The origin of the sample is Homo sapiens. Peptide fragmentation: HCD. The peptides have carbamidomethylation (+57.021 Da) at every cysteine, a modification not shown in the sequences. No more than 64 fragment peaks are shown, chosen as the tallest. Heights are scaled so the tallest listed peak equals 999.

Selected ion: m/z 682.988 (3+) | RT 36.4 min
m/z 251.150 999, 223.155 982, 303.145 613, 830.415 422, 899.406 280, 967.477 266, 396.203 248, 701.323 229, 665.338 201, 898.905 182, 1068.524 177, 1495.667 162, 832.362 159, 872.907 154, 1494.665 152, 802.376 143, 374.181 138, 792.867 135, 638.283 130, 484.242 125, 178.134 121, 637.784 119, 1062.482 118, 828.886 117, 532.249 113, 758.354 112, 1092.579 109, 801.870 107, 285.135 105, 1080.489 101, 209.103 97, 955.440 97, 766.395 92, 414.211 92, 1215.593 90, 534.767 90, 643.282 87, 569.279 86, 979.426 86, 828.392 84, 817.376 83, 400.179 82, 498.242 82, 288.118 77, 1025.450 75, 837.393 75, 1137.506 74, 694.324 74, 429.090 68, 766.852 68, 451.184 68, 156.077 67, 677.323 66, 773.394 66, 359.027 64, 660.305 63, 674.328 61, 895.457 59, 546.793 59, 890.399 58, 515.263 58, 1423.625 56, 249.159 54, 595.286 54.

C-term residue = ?
Residue: phenylalanine (F).

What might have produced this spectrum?
1. HLYTADMFTHGIQSAAHF: confident, 99%

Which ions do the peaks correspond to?
b2 251.150
a2 223.155
y2 303.145
y8 830.415
y16++ iso1 899.406
y9 967.477
b3-H2O 396.203
b6 701.323
y16++ 898.905
y10 1068.524
b7 832.362
b16++ 872.907
b14++ iso1 802.376
y3 374.181
b14-H2O++ 792.867
b11++ iso1 638.283
y9++ 484.242
b11++ 637.784
b9-H2O 1062.482
b15-NH3++ 828.886
y5 532.249
b13++ 758.354
b14++ 801.870
y2-H2O 285.135
b9 1080.489
internal AH 209.103
y17++ 955.440
b3 414.211
y11 1215.593
y10++ 534.767
y6-NH3 643.282
b8 979.426
b15-H2O++ 828.392
y15++ 817.376
internal TAD 288.118
b15++ 837.393
b12++ 694.324
y14++ 766.852
internal YTAD 451.184
p-NH3+++ 677.323
y7 773.394
y6 660.305
y16-NH3++ 890.399
b4 515.263